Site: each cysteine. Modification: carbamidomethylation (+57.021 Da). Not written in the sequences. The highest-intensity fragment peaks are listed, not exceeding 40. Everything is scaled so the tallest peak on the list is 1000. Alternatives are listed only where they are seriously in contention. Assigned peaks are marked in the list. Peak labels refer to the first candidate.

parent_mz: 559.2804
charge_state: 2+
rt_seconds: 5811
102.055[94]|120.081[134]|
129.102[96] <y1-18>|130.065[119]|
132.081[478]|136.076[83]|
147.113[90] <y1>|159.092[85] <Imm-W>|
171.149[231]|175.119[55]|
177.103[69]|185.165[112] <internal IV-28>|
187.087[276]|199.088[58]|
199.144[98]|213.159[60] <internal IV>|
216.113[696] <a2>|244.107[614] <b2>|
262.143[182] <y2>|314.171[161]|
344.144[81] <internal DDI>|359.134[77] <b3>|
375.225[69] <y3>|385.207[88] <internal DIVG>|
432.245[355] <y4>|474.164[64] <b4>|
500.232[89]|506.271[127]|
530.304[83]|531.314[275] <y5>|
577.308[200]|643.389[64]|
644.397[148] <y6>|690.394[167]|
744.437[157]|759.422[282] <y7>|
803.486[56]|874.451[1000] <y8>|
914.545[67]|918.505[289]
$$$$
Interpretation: GWDDIVGIDK
Reliability: confident, 99%
Calculated mass: 1116.5451 Da; Precursor error: +1.0 ppm; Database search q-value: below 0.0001
Probably mixed in: GFGLTLGNALR, 2+, precursor 559.82. Ions: y1 175.119; y5 530.304; y6 643.389; y7 744.437; y9 914.545

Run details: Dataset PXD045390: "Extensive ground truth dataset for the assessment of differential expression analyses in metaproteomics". Digestion: trypsin. Which instrument and fragmentation? Orbitrap Exploris 480 and HCD.